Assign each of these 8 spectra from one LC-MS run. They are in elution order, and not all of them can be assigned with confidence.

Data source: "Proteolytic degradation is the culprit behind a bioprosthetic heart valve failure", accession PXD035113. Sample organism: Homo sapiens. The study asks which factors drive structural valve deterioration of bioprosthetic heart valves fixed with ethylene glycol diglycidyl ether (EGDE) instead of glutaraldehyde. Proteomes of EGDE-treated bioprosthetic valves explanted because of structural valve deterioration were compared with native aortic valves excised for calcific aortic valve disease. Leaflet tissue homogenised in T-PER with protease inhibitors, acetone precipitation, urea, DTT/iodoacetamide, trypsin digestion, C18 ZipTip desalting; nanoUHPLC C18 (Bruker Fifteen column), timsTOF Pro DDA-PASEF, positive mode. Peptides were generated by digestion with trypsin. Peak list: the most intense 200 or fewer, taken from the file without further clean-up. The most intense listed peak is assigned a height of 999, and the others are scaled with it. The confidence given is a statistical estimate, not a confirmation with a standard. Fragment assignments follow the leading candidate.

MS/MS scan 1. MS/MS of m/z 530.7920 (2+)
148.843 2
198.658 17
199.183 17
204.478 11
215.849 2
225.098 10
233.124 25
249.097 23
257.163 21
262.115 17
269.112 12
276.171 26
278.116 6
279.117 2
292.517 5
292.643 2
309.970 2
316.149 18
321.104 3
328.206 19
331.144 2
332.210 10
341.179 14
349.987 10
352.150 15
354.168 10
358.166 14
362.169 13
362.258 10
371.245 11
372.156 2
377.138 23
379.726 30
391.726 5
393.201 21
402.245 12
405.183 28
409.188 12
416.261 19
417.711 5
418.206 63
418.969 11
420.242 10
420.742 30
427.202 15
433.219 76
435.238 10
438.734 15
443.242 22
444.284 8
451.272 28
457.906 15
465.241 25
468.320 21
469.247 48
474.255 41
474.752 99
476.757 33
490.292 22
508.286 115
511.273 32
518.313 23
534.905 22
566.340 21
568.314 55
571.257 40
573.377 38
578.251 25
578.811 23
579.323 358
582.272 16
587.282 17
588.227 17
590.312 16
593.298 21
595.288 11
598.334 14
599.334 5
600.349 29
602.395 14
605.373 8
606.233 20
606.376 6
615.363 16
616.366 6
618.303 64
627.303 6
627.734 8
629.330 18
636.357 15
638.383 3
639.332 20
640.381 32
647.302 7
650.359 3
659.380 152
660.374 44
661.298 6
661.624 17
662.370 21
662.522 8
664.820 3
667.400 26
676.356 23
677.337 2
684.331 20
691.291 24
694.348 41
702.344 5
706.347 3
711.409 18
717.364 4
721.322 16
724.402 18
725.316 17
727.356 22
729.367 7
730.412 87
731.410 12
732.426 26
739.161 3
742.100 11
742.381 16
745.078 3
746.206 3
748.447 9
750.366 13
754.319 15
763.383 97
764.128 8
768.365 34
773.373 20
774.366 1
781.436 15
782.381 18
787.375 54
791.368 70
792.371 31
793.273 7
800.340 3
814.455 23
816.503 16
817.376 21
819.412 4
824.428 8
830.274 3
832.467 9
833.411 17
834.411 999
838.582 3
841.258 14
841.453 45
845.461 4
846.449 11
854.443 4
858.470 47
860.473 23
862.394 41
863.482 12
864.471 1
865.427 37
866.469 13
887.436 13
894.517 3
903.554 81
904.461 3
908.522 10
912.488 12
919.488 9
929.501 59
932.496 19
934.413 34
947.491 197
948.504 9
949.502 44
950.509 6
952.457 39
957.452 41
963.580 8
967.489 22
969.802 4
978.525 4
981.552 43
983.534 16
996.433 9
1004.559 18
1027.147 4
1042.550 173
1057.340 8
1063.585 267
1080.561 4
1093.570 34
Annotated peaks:
a2 199.18
y8-NH3 2+ 409.19
y8 2+ 417.71
y3 451.27
y9-H2O 2+ 465.24
y9 2+ 474.26
y4 508.29
y5 579.32
y6-NH3 677.34
y6 694.35
y7 763.38
y8-NH3 817.38
y8 834.41
y9-H2O 929.50
y9 947.49
Call: LLAS(-18.01)DAGLYR (0.85); something else (0.15)

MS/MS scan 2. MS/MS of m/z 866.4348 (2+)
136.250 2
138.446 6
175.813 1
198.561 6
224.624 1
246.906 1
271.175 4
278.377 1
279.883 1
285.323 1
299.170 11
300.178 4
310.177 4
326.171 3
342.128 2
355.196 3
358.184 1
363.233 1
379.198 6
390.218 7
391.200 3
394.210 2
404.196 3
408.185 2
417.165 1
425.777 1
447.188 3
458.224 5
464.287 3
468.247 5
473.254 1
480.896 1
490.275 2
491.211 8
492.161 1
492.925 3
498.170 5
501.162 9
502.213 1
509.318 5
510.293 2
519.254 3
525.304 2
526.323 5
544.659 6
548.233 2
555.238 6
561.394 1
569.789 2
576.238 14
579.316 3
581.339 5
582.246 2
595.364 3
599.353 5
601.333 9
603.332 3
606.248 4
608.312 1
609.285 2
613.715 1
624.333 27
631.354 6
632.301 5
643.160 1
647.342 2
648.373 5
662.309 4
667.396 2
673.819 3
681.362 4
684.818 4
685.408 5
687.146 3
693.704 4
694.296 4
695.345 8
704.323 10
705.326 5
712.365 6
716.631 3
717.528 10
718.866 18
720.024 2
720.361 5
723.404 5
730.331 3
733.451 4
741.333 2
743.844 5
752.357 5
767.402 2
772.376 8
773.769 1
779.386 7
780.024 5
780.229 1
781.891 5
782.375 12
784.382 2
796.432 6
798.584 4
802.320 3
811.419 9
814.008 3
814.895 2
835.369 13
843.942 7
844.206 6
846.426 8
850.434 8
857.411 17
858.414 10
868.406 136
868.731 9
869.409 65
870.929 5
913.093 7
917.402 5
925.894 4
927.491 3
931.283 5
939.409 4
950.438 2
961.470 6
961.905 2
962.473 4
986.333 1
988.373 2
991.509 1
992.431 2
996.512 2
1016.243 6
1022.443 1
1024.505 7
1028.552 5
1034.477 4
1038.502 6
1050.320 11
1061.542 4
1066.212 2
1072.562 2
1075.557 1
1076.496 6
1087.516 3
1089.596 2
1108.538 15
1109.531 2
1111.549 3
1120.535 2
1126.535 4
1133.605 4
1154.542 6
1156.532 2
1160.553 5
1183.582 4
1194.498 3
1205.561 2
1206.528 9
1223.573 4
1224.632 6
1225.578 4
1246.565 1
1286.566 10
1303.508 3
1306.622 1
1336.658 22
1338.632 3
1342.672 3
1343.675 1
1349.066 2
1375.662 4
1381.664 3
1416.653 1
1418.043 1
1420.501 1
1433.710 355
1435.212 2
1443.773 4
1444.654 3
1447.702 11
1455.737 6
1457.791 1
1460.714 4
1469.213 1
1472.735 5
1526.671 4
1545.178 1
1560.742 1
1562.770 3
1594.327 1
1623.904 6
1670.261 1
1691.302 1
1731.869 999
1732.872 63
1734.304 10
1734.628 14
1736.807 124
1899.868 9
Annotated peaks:
a2 271.18
b2 299.17
PLD internal 326.17
b3-NH3 379.20
DFK internal 391.20
y7-H2O 2+ 408.19
b4 509.32
y4 519.25
PLDFK internal 601.33
b5 624.33
y6 704.32
y6 isotope 705.33
y13-H2O 2+ 772.38
b13 2+ 779.39
y8 961.47
y8 isotope 962.47
b8 1028.55
y9 1108.54
y10-H2O 1205.56
y10-NH3 1206.53
y10 1223.57
y11 1336.66
b11 1342.67
b11 isotope 1343.68
y12-NH3 1416.65
y12 1433.71
parent 1731.87
parent isotope 1732.87
Call: (+57.02)-LQPLDFKENAEQSR (0.35); something else (0.65)

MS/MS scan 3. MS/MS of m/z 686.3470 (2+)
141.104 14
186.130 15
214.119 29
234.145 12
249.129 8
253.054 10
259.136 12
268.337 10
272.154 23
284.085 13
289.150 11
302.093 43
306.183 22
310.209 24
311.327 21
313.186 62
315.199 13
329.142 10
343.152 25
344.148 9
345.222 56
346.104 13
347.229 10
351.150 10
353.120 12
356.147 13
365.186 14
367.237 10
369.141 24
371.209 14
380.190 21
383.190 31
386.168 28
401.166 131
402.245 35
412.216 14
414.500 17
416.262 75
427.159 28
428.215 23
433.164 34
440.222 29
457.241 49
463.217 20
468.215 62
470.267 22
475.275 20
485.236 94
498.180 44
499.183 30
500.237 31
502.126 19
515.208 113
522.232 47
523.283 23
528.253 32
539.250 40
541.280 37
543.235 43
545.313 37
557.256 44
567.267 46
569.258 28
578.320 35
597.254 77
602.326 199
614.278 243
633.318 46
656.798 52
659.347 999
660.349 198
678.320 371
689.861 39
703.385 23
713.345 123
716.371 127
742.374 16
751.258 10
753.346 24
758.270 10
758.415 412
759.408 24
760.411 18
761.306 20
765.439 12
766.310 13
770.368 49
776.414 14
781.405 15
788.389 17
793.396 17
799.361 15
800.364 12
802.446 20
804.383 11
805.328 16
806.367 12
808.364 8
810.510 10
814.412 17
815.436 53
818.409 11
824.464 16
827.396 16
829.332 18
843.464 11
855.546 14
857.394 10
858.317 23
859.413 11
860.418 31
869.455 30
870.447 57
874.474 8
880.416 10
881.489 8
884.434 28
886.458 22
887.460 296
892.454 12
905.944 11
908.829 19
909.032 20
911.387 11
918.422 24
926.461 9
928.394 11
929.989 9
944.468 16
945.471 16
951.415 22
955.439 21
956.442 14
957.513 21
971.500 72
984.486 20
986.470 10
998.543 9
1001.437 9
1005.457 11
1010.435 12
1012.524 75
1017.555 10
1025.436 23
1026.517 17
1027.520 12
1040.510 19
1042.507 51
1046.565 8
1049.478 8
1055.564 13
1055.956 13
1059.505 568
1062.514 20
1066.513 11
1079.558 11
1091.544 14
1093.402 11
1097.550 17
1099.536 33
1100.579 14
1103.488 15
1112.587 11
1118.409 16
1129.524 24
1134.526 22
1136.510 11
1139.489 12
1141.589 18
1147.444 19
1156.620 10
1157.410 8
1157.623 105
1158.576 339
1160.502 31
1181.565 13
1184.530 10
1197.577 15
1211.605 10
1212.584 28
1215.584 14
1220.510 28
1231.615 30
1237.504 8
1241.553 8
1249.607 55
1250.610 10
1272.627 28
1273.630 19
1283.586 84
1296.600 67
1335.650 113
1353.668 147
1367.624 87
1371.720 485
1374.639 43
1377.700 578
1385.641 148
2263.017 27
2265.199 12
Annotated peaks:
b2 214.12
b3 313.19
y3 345.22
NVD(+57.02) internal 386.17
VD(+57.02)E internal 401.17
y4 416.26
a4 457.24
b4 485.24
VD(+57.02)EV internal 500.24
NVD(+57.02)E internal 515.21
b5-NH3 597.25
y6 602.33
b5 614.28
y7 659.35
y7 isotope 660.35
b6 713.35
a7 742.37
b7-NH3 753.35
y8 758.42
b7 770.37
b8 827.40
y9-H2O 869.46
y9 887.46
b10-NH3 1010.44
y10 1059.51
y11 1158.58
b12 1197.58
y12 1272.63
y12 isotope 1273.63
Call: VNVD(+57.02)EVGGEALGR (0.75); something else (0.25)

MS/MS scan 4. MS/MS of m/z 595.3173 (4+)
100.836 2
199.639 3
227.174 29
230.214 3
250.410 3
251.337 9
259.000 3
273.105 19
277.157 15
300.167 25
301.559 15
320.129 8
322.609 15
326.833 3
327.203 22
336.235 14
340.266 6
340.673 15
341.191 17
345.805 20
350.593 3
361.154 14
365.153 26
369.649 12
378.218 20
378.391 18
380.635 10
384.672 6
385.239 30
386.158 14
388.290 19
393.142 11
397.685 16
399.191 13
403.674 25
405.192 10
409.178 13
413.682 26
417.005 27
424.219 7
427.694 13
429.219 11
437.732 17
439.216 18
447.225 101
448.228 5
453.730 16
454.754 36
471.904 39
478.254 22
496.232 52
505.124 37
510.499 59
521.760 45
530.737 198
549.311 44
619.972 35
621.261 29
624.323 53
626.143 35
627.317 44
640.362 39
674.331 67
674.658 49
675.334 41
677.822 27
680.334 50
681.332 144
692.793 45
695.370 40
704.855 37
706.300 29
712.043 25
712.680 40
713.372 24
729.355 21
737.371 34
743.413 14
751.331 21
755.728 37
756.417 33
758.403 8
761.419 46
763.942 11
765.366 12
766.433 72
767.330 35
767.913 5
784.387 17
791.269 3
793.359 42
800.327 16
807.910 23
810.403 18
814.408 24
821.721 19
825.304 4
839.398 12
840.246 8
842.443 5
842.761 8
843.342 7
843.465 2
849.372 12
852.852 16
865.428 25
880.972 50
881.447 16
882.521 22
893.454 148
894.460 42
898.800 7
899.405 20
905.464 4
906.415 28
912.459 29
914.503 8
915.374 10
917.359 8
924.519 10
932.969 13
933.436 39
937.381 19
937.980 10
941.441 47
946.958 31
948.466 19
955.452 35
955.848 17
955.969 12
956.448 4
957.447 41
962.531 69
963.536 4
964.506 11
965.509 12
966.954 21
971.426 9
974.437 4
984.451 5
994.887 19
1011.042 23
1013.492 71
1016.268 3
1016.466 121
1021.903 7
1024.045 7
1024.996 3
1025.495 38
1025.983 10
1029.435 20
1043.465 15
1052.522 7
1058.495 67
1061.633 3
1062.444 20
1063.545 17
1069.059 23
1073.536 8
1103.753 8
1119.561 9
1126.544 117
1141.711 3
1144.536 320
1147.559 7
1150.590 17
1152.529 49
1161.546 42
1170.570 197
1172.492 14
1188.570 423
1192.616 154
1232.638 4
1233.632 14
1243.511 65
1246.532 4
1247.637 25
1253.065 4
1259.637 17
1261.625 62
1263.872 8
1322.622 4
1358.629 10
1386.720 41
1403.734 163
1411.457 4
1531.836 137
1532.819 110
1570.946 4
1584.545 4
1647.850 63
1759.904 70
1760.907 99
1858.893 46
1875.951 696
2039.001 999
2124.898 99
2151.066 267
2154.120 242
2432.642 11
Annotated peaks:
b2 227.17
b3 340.27
y6 2+ 341.19
YDN internal 393.14
y8 2+ 447.23
RFSG internal 448.23
y12 2+ 624.32
y18 3+ 680.33
b13 2+ 743.41
y20 3+ 755.73
y14 2+ 766.43
y16 2+ 880.97
y8 893.45
y8 isotope 894.46
y10 1063.55
y11 1150.59
y12 1247.64
y13-NH3 1386.72
y13 1403.73
y14 1531.84
y16 1760.91
y17-NH3 1858.89
y17 1875.95
y18 2039.00
Call: LLIYDNN(+0.98)KRPSGIPDRFSGSK (0.70); LLIYDN(+0.98)NKRPSGIPDRFSGSK (0.15)
Positional isomers that this scan does not fully resolve.

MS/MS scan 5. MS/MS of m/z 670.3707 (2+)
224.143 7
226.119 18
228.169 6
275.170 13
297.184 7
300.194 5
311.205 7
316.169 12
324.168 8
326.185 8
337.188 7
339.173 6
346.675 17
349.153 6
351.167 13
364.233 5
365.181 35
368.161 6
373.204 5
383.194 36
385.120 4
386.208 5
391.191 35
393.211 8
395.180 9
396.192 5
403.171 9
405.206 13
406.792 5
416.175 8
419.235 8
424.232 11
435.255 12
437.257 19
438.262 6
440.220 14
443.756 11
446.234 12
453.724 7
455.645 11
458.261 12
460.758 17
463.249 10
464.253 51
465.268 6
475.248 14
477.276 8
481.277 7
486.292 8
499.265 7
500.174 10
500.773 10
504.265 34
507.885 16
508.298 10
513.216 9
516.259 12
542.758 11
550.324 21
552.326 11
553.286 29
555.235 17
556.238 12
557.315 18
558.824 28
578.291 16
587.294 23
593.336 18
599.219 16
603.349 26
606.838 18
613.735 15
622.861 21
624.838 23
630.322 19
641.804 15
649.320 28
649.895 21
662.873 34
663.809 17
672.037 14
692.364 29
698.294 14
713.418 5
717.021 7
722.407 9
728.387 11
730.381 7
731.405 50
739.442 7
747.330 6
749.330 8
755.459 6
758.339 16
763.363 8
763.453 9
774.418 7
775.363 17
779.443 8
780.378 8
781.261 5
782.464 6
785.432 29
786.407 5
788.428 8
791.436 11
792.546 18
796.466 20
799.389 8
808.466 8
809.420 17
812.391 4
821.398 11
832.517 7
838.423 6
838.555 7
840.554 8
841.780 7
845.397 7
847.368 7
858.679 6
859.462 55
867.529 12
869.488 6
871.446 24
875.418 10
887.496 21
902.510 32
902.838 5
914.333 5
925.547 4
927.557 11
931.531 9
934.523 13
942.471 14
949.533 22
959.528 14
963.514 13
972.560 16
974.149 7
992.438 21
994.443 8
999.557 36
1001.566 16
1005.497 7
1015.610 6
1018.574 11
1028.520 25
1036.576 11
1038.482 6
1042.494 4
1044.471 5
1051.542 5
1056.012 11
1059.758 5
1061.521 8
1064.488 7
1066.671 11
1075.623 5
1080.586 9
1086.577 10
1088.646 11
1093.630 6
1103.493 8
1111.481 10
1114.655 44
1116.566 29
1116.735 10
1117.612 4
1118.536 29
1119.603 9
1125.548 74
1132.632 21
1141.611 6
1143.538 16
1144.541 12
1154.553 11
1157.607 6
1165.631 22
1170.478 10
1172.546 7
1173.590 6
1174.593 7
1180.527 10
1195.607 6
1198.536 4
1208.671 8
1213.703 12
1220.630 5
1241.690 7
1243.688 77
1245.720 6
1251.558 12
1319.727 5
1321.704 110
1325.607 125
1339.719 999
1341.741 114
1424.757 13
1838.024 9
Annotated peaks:
b2-H2O 224.14
b4-NH3 365.18
y3 391.19
b5-NH3 464.25
b5 481.28
y5 603.35
y6 731.41
y7 859.46
b9-H2O 931.53
b9 949.53
b10-H2O 1018.57
b10 1036.58
y10-H2O 1080.59
b11 1165.63
Call: QLGT(-18.01)VQQVISER (0.35); something else (0.65)

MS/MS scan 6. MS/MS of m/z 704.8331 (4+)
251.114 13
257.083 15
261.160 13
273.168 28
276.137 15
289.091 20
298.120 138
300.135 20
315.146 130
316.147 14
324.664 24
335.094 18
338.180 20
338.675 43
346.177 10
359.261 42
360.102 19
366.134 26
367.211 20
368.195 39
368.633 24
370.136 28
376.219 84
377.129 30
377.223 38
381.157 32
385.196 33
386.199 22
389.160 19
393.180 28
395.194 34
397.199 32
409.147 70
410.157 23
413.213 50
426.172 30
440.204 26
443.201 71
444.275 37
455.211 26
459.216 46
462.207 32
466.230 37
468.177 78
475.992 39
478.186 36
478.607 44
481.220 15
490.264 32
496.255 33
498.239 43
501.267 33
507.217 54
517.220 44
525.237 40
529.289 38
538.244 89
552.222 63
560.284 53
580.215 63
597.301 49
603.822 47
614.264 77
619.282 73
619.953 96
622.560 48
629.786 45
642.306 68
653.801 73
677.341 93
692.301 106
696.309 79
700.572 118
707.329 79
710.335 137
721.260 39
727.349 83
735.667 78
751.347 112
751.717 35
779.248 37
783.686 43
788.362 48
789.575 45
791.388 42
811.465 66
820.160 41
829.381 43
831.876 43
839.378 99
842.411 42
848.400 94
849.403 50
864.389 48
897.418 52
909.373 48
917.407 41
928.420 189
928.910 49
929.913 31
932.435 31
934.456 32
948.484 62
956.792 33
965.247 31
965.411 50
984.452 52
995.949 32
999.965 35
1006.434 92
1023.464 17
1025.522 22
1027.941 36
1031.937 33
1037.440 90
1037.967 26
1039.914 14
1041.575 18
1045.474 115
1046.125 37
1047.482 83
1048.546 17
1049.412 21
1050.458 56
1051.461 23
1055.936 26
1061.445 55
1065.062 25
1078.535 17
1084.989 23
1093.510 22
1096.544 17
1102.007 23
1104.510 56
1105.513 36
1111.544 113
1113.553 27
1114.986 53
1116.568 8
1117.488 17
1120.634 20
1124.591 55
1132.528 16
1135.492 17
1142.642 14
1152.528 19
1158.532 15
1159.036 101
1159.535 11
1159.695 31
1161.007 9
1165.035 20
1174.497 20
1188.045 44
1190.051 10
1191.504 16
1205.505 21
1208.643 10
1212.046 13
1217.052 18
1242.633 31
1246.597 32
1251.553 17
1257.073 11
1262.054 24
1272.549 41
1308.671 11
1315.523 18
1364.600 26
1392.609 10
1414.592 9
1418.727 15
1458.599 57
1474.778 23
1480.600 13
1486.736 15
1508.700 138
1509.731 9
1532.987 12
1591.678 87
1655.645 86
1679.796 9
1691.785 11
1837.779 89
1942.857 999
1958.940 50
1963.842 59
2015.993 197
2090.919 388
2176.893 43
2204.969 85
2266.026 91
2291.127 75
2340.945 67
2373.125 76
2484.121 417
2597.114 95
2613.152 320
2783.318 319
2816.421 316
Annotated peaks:
b2-NH3 298.12
b2 315.15
b2 isotope 316.15
y3 376.22
y3 isotope 377.22
b3-NH3 426.17
b3 443.20
b5 614.26
y15 3+ 619.28
parent-NH3 4+ 700.57
b6-NH3 710.34
b6 727.35
y15 2+ 928.42
y17 2+ 1045.47
y18-NH3 2+ 1093.51
y18 2+ 1102.01
y19 2+ 1159.04
y19 2+ isotope 1159.54
b20-H2O 2+ 1212.05
b11-NH3 1272.55
y12-H2O 1509.73
y16 1942.86
y21-H2O 2484.12
y22-NH3 2613.15
Call: WQQGNIFSC(+57.02)S(-18.01)VM(+15.99)HEALHNRFTQK (0.15); WQQGNIFSC(+57.02)SVM(+15.99)HE(-18.01)ALHNRFTQK (0.10); something else (0.75)
Positional isomers that this scan does not fully resolve.

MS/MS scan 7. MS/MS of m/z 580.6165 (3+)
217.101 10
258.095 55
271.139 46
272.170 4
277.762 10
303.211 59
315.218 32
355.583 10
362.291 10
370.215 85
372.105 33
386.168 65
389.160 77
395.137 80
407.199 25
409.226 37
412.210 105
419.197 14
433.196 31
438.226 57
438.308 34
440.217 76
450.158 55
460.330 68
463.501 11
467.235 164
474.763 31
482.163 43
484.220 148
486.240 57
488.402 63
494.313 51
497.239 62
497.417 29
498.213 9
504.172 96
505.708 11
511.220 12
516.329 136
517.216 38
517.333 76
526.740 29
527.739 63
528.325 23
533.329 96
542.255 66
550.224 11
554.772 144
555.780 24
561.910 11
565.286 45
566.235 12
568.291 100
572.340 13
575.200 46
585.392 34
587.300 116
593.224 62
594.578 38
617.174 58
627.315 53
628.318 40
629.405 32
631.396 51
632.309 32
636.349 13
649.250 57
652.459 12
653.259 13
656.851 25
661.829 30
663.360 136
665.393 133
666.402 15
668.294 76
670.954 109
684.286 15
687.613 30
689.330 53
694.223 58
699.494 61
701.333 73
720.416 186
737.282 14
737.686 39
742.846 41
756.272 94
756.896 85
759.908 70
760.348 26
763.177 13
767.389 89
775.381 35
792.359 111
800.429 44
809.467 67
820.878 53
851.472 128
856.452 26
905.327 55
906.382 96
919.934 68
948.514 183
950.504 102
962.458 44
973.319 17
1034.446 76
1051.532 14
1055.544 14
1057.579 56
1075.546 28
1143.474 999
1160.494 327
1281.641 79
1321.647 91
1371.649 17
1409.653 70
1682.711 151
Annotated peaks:
b4 370.22
b5-H2O 467.24
y8 2+ 474.76
y4 516.33
y4 isotope 517.33
y9 2+ 554.77
b6 632.31
y6 720.42
y12 2+ 742.85
y14 2+ 820.88
y7 851.47
y8 948.51
Call: VGVNDFC(+57.02)PMGFGVK(+57.02)R (0.30); something else (0.70)

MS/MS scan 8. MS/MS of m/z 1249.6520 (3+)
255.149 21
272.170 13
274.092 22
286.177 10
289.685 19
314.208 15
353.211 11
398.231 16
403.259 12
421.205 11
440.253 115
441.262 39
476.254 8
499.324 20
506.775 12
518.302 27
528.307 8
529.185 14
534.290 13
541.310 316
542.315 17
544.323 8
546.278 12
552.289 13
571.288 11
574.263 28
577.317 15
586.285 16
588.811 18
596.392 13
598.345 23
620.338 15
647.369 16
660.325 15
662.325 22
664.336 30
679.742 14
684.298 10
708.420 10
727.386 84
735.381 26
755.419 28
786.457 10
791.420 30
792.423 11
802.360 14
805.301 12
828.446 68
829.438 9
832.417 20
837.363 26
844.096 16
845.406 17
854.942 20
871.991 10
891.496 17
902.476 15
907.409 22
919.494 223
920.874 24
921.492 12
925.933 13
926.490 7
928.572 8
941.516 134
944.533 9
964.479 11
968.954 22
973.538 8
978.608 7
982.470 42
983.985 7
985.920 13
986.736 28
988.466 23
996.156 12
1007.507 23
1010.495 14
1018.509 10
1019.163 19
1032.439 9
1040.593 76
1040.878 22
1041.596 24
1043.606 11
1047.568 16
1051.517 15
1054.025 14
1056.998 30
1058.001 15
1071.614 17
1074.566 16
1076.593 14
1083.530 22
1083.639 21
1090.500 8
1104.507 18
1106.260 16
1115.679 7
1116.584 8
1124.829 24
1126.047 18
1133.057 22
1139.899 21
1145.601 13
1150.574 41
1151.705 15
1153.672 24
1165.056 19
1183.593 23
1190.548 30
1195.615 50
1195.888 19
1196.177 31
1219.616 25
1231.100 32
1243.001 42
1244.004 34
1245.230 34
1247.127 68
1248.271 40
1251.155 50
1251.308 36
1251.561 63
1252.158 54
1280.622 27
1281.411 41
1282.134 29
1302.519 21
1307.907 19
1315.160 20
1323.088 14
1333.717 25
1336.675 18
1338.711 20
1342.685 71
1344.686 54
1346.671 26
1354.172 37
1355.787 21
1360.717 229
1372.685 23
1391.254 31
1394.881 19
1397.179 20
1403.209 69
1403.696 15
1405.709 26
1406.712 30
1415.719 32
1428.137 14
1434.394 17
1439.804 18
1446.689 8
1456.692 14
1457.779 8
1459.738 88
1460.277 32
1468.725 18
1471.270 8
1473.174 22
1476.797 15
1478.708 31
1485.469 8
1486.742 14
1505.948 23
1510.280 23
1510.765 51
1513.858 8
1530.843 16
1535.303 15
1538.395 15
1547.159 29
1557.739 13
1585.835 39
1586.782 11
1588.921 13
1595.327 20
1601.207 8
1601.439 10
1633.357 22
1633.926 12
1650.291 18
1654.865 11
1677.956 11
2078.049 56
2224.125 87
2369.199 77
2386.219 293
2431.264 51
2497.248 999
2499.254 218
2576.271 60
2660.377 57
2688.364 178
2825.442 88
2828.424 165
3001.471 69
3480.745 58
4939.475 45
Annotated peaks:
y2-NH3 255.15
y2 272.17
TIV internal 314.21
y4 440.25
b5 476.25
y5 541.31
y5 isotope 542.32
b7-H2O 660.33
y6 727.39
b8 791.42
b8 isotope 792.42
y7 828.45
a9 891.50
b9-NH3 902.48
b9 919.49
y8 941.52
y9 1040.59
y9 isotope 1041.60
y10 1153.67
b14-H2O 1342.69
y12 1355.79
b14 1360.72
y26-NH3 2+ 1405.71
b15 1457.78
y14 1585.84
y21-NH3 2369.20
y21 2386.22
b25-NH3 2576.27
b26-H2O 2688.36
Call: ATGVFTTLQPGSSIPPYNTEVTETTIVITWTPAPR selected as M+1 (0.90)